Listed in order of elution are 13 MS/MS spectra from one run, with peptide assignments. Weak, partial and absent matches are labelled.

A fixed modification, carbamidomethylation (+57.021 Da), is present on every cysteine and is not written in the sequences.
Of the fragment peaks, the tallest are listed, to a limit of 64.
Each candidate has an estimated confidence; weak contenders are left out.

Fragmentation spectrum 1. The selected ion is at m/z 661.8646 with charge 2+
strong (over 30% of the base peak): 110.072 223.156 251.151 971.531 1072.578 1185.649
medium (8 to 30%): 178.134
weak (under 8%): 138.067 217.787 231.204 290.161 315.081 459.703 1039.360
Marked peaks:
110.072 → H immonium
223.156 → a(2)
251.151 → b(2)
971.531 → y(9)
1072.578 → y(10)
1185.649 → y(11)
Candidates:
1. HLTGPAQLTQTR [highly likely]
Mods: none | Precursor neutral mass: 1321.715 Da

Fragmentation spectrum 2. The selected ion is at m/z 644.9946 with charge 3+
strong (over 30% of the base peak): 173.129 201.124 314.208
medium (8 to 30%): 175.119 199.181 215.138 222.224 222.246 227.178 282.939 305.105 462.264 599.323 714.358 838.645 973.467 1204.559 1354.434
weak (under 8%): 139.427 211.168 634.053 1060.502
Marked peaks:
173.129 → a(2)
175.119 → y(1)
201.124 → b(2)
314.208 → b(3)
462.264 → y(4)
599.323 → y(5)
714.358 → y(6)
973.467 → y(9)
1060.502 → y(10)
1204.559 → y(12)
Candidates:
1. SLLLNTSGSSTSADHSLSR [almost certain]
Mods: none | Precursor neutral mass: 1931.962 Da

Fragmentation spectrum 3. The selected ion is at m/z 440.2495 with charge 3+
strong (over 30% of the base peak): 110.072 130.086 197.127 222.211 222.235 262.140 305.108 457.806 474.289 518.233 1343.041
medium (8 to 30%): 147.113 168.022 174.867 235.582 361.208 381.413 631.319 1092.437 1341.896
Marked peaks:
110.072 → H immonium
130.086 → y(1)-NH3
147.113 → y(1)
197.127 → int PV
262.140 → y(2)
361.208 → y(3)
474.289 → y(4)
518.233 → b(5)-H2O
631.319 → b(6)-H2O
Candidates:
1. EAPHTLPVIVDK [highly likely]
Mods: none | Precursor neutral mass: 1317.727 Da

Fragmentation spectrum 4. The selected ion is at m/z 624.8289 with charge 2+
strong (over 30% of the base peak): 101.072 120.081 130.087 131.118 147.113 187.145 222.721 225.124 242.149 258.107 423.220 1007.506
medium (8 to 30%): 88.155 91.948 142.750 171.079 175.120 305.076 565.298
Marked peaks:
101.072 → Q immonium
120.081 → F immonium
130.087 → y(1)-NH3
147.113 → y(1)
225.124 → b(2)-NH3
242.149 → b(2)
258.107 → int QE
423.220 → y(3)
565.298 → y(5)
1007.506 → y(9)
Candidates:
1. IQEAELAAFEK [highly likely]
Mods: none | Precursor neutral mass: 1247.643 Da

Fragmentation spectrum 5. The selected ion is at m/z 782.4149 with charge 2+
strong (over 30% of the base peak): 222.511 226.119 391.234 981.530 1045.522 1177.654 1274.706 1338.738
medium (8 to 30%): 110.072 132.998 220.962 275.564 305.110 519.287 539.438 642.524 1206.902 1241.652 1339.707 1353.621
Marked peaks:
226.119 → b(3)
391.234 → int PPPV
519.287 → b(6)
981.530 → y(9)-CH4SO
1045.522 → y(9)
1177.654 → y(11)-CH4SO
1241.652 → y(11)
1274.706 → y(12)-CH4SO
Candidates:
1. AGPPPVPLM[Oxidation]SPVETR [about even]
Precursor neutral mass: 1562.815 Da

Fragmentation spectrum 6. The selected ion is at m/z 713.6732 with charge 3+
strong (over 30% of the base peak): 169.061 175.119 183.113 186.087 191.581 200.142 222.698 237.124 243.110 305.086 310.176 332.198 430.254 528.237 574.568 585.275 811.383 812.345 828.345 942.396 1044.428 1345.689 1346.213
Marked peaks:
169.061 → b(2)-NH3
186.087 → b(2)
310.176 → y(2)
528.237 → b(5)
585.275 → y(4)
828.345 → y(6)
942.396 → y(7)
Candidates:
1. GQNDLELVNITNENQM[Oxidation]YK [highly likely]
Mods: oxidation on M16 | Precursor neutral mass: 2137.998 Da

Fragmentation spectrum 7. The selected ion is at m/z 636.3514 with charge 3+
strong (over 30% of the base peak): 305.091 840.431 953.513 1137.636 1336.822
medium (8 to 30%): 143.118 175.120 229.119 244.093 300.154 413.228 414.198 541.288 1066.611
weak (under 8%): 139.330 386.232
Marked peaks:
175.120 → y(1)
229.119 → int DI
244.093 → int QD
300.154 → int DIA
413.228 → y(3)
414.198 → int GLQD
541.288 → y(4)
840.431 → y(7)
953.513 → y(8)
1066.611 → y(9)
1137.636 → y(10)
Candidates:
1. SGVGLQDIAILGELQHTR [highly likely]
Mods: none | Precursor neutral mass: 1906.032 Da

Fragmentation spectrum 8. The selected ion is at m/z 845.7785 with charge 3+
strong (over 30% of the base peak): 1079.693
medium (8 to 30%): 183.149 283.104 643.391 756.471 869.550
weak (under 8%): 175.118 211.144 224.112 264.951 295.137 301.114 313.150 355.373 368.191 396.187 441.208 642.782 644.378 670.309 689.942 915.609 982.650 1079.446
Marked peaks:
175.118 → y(1)
183.149 → int PL-CO
211.144 → int PL
283.104 → b(3)-H2O
295.137 → int PSQ-H2O
301.114 → b(3)
313.150 → int PSQ
396.187 → b(4)-H2O
441.208 → int PSQQ
643.391 → y(5)
670.309 → b(7)
756.471 → y(6)
869.550 → y(7)
982.650 → y(8)
1079.693 → y(9)
Candidates:
1. EGNLANADGSSPSQQPLLLNLLQR [highly likely]
Mods: none | Precursor neutral mass: 2534.314 Da

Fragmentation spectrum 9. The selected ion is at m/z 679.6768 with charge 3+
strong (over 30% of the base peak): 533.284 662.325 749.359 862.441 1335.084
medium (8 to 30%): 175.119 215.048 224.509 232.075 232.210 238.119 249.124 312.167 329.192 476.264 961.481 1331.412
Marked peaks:
175.119 → y(1)
232.075 → b(2)
249.124 → int FT
312.167 → y(3)-NH3
329.192 → y(3)
476.264 → y(4)
533.284 → y(5)
662.325 → y(6)
749.359 → y(7)
862.441 → y(8)
Candidates:
1. ACVEIFTPSAVLSEGFPGR [highly likely]
Mods: only the fixed ones | Precursor neutral mass: 2036.009 Da

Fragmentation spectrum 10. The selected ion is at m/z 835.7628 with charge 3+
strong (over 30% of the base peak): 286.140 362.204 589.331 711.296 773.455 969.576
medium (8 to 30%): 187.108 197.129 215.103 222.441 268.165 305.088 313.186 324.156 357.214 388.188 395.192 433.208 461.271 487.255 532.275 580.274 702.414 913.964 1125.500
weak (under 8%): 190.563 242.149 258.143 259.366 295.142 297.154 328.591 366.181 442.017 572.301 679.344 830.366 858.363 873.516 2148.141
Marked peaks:
187.108 → int VS
197.129 → int PV
215.103 → int VD
242.149 → int IQ
258.143 → a(3)
268.165 → int PVA
286.140 → b(3)
295.142 → int FF
313.186 → int AIQ
324.156 → int PPE
362.204 → y(3)
395.192 → int PPEA
461.271 → y(4)
532.275 → b(5)
572.301 → y(5)-NH3
589.331 → y(5)
679.344 → b(6)
702.414 → y(6)
773.455 → y(7)
913.964 → y(17)^2
969.576 → y(9)
Candidates:
1. AVDVFFPPEASNDFPVAIQVSQK [highly likely]
Mods: none | Precursor neutral mass: 2504.267 Da

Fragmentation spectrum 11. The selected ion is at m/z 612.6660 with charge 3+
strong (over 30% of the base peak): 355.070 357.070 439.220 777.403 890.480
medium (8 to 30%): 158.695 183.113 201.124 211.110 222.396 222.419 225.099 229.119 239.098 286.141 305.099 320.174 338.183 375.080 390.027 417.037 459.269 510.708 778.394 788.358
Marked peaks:
183.113 → a(2)
211.110 → b(2)
286.141 → int DAV
320.174 → int ISH-H2O
338.183 → int ISH
439.220 → b(4)
459.269 → y(4)
777.403 → y(7)
890.480 → y(8)
Candidates:
1. [Gln->pyro-Glu]-QVIDAVISHIGNFAVNR [highly likely]
Mods: cyclisation to pyroglutamate on the N-terminus | Precursor neutral mass: 1834.976 Da

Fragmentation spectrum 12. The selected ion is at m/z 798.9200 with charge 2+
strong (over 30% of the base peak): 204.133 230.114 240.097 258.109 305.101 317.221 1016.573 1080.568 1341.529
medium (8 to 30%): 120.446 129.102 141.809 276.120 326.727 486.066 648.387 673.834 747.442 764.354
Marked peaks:
129.102 → y(1)-H2O
204.133 → y(2)
230.114 → int TAG
258.109 → b(3)-H2O
276.120 → b(3)
317.221 → y(3)
648.387 → y(6)
747.442 → y(7)
1016.573 → y(10)-CH4SO
1080.568 → y(10)
Candidates:
1. SSTAGLGEFVM[Oxidation]ALLGK [highly likely]
Mods: oxidation on M11 | Precursor neutral mass: 1595.825 Da

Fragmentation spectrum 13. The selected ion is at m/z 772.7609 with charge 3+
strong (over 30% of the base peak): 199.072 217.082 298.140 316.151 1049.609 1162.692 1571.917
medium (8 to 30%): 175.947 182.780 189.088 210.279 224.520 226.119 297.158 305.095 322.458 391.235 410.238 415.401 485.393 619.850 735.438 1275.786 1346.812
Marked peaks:
189.088 → a(2)
199.072 → b(2)-H2O
217.082 → b(2)
226.119 → int PQ
297.158 → int PQA
298.140 → b(3)-H2O
316.151 → b(3)
391.235 → y(3)
410.238 → int PQAL
1049.609 → y(8)
1162.692 → y(9)
1275.786 → y(10)
1346.812 → y(11)
1571.917 → y(13)
Candidates:
1. DTVVGDGTPQALIFELLRPFK [highly likely]
Mods: none | Precursor neutral mass: 2315.261 Da

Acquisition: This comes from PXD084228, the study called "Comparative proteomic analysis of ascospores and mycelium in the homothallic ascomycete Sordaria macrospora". Source species: Sordaria macrospora. Mycelium (liquid SWG, 4 days) or ascospores (solid SWG, 9-12 days) ground in liquid nitrogen, lysed; 12% SDS-PAGE lanes cut into 6 slices, in-gel digestion, C18 STAGE tips; nanoLC C18 on Q Exactive HF, data-dependent top-10 HCD. Experimental condition: genotype: wild type; medium: SWG medium. Peptides were produced with trypsin as the protease. The mass spectrometer used was Q Exactive HF, with HCD as the fragmentation method.